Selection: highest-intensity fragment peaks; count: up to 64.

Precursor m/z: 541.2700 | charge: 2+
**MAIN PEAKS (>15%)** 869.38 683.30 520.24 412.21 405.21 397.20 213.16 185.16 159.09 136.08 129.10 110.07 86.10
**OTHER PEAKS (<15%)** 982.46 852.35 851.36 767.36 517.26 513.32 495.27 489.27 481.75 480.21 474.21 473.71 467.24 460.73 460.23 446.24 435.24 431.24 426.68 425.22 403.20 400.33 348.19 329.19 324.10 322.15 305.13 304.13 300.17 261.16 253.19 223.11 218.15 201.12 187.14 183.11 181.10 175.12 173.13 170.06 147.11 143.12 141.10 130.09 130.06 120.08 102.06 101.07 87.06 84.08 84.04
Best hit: VIWYDGSNK - 99%
Modified residues: none; Calculated mass: 1080.5240 Da; Explained intensity: 64%; Taxon: Homo sapiens; Observed mass: 1080.525 Da
Assigned peaks:
185.16,a2
86.10,imm. L/I
869.38,y7
159.09,imm. W
683.30,y6
520.24,y5
136.08,imm. Y
405.21,y4
213.16,b2
129.10,y1-H2O
426.68,y7-NH3^2
84.08,imm. K-NH3
147.11,y1
261.16,y2
852.35,y7-NH3
348.19,y3
130.09,y1-NH3
87.06,imm. N
982.46,y8
300.17,IW internal

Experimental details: The sample is from Homo sapiens. Serum autoantibodies from pemphigus patients were affinity-purified on the autoantigen desmoglein, and the bound and unbound antibody fractions were sequenced by mass spectrometry. The aim was to define the clonal diversity and variable gene usage of the serum autoantibody response and compare it with genetic (phage display) data. Some patients were sampled repeatedly over years to follow clonal dynamics. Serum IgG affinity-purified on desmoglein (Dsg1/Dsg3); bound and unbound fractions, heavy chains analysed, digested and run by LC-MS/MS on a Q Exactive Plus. Recorded for this sample: material: serum antibodies; extract: desmoglein affinity-purified (bound) fraction; method: LC-MS/MS, Q Exactive Plus. The peptide ions were fragmented by HCD.